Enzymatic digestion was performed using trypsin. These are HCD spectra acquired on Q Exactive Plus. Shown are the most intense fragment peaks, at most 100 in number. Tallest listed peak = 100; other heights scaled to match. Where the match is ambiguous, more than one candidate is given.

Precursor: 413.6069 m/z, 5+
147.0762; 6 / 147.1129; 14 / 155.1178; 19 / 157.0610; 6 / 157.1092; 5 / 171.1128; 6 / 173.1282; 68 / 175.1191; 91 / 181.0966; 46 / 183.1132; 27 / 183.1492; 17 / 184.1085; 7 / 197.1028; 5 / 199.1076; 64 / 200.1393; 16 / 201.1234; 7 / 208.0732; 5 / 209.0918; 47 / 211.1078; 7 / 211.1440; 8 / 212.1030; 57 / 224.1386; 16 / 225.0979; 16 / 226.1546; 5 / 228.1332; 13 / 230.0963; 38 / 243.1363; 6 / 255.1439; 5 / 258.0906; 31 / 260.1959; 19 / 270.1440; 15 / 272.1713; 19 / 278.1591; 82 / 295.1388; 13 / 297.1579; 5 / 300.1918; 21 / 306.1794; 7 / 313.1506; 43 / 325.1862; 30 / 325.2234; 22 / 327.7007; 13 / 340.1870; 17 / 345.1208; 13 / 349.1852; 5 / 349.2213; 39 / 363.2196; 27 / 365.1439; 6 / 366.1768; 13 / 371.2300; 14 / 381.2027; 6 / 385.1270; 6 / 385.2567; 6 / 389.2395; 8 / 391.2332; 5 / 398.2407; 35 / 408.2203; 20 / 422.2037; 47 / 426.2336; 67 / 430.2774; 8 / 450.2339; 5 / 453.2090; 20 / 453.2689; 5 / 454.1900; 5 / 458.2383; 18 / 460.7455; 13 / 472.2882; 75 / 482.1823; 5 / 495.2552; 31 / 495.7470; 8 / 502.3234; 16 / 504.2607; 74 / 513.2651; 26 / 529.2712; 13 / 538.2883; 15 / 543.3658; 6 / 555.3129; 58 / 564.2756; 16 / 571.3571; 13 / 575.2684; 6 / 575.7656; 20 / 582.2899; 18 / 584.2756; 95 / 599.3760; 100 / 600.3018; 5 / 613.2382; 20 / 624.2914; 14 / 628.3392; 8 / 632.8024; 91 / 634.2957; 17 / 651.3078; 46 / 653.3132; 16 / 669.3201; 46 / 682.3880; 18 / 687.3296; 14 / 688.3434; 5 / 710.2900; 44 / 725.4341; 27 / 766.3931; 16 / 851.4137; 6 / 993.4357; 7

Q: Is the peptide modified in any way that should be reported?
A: Affirmative: carbamidomethylation on C10.

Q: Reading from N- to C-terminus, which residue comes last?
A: R = arginine.

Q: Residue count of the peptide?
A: It contains 18 residues.

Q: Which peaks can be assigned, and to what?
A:
| m/z | ion |
|---|---|
| 175.1191 | y1 |
| 555.3129 | y4 |
| 278.1591 | y4²⁺ |
| 460.7455 | y7²⁺ |
| 504.2607 | y8²⁺ |
| 584.2756 | y9²⁺ |
| 632.8024 | y10²⁺ |
| 422.2037 | y10³⁺ |
| 199.1076 | b2 |
| 313.1506 | b3 |
| 426.2336 | b4 |
| 513.2651 | b5 |
| 600.3018 | b6 |
| 687.3296 | b7 |
| 157.1092 | y1-H2O |
| 538.2883 | y4-NH3 |
| 653.3132 | y5-NH3 |
| 766.3931 | y6-NH3 |
| 495.7470 | y8-NH3²⁺ |
| 575.2684 | y9-H2O²⁺ |
| 575.7656 | y9-NH3²⁺ |
| 624.2914 | y10-NH3²⁺ |
| 181.0966 | b2-H2O |
| 295.1388 | b3-H2O |
| 408.2203 | b4-H2O |
| 495.2552 | b5-H2O |
| 582.2899 | b6-H2O |
| 669.3201 | b7-H2O |
| 171.1128 | a2 |
| 398.2407 | a4 |
| 173.1282 | int. LS-CO |
| 183.1132 | int. LS-H2O |
| 183.1492 | int. LP-CO |
| 184.1085 | int. PN-CO |
| 197.1028 | int. SH-CO |
| 200.1393 | int. NL-CO |
| 201.1234 | int. LS |
| 211.1440 | int. LP |
| 212.1030 | int. PN |
| 225.0979 | int. SH |
| 228.1332 | int. NL |
| 230.0963 | int. PC[+57.0215]-CO |
| 258.0906 | int. PC[+57.0215] |
| 325.1862 | int. PNL |
| 345.1208 | int. PC[+57.0215]S |
| 366.1768 | int. HLD |
| 381.2027 | int. SHR |
| 385.1270 | int. C[+57.0215]SH |
| 453.2090 | int. SHLD |
| 482.1823 | int. PC[+57.0215]SH |
| 710.2900 | int. PC[+57.0215]SHLD |

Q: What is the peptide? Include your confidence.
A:
#1 TPNLSSSLPC[+57.0215]SHLDSHRR - 0.90
#2 PTNLSSSLPC[+57.0215]SHLDSHRR - 0.10

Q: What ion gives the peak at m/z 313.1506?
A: m/z: 313.1506 | Ion: b3 | Description: the first 3 residues (TPN), charge 1+